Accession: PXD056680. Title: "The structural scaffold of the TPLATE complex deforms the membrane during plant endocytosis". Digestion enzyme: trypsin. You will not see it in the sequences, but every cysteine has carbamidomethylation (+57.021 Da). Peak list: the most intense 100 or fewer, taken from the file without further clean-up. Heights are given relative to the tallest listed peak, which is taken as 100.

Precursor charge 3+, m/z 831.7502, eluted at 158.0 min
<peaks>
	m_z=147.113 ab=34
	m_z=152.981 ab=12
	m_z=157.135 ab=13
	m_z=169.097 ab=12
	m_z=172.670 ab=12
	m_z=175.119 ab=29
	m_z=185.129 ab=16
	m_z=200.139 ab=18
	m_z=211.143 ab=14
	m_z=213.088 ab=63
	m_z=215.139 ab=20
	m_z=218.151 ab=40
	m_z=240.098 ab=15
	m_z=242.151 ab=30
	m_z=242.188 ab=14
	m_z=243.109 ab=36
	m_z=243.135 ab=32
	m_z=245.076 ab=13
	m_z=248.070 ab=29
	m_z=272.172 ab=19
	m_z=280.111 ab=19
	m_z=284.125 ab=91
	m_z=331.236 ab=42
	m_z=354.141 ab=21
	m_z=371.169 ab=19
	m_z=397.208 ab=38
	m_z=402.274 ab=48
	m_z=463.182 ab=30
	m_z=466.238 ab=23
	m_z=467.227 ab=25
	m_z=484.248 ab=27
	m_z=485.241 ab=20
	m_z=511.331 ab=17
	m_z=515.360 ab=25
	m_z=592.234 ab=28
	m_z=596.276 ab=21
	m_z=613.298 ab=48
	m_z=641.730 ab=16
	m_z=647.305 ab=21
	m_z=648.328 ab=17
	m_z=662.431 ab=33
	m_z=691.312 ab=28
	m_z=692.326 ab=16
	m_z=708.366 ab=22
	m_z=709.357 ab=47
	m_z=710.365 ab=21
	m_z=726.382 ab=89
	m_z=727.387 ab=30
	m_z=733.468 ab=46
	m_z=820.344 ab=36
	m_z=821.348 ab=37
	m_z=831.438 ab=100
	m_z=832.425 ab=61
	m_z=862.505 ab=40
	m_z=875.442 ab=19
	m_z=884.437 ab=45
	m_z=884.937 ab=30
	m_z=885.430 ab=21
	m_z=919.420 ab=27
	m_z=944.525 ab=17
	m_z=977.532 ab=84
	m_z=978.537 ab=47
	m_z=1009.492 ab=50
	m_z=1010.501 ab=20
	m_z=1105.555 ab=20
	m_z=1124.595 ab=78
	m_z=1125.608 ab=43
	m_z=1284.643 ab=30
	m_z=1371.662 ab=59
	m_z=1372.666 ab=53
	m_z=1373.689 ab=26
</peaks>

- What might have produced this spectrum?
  {"LEQNQLPDALSCFDEAFLALAK": 0.99}

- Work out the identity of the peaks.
  147.11 y1; 157.14 int AL-CO; 185.13 int AL; 200.14 y2-H2O; 211.14 int LP; 213.09 int PD; 215.14 a2; 218.15 y2; 242.15 int QL; 243.11 int QN; 243.14 b2; 245.08 int DE; 248.07 int SC; 284.13 int PDA; 331.24 y3; 371.17 int QNQ; 397.21 int LPDA; 402.27 y4; 463.18 int FDEA; 467.23 b4-H2O; 485.24 b4; 515.36 y5; 596.28 b5-NH3; 613.30 b5; 662.43 y6; 708.37 b6-H2O; 709.36 b6-NH3; 710.37 b6-NH3 M+1; 726.38 b6; 727.39 b6 M+1; 733.47 y7; 862.51 y8; 875.44 y16-H2O(2+); 884.44 y16(2+); 884.94 y16(2+) M+1; 977.53 y9; 978.54 y9 M+1; 1009.49 b9; 1010.50 b9 M+1; 1105.56 b10-NH3; 1124.60 y10; 1125.61 y10 M+1; 1284.64 y11; 1371.66 y12; 1372.67 y12 M+1

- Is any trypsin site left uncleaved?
  Zero.

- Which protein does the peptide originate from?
  Transducin/WD40 repeat-like superfamily protein (TWD40-1, F4J0P2), residues 1409 to 1430; the same sequence is also encoded elsewhere (other genes: 6).

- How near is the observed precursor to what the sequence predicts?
  Computed m/z 831.7492, giving +1.2 ppm error.

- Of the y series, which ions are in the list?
  y1, y2, y3, y4, y5, y6, y7, y8, y9, y10, y11, y12 and y16.